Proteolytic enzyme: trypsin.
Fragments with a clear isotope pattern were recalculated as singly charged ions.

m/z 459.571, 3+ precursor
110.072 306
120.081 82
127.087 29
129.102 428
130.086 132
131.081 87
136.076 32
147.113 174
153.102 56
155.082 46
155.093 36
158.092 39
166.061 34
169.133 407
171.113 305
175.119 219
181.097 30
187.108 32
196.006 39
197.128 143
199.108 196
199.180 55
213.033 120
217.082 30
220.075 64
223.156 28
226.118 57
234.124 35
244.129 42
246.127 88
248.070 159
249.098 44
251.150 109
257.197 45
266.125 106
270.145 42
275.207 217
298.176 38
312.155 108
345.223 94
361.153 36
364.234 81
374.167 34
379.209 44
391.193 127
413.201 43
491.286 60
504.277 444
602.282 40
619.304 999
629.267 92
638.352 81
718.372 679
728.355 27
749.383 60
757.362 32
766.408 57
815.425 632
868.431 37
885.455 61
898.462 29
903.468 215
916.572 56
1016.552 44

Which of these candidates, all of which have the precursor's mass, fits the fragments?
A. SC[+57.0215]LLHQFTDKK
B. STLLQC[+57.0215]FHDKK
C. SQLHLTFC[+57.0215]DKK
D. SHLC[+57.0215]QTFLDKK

Answer: A
Matching the b and y ions to the spectrum gives 9 for A, 2 for B, 2 for C and 2 for D.

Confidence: very strong, 99%
Peak labels: {"imm H": 110.072, "imm F": 120.081, "y1-H2O": 129.102, "y1-NH3": 130.086, "y1": 147.113, "y3-NH3++": 187.108, "a2": 220.075, "b2": 248.070, "y2-H2O": 257.197, "y2": 275.207, "b3": 361.153, "internal-LLH": 364.234, "internal-LHQ": 379.209, "y4": 491.286, "y5": 638.352, "y6-NH3": 749.383, "y6": 766.408, "y7-H2O": 885.455, "y7": 903.468, "y8": 1016.552}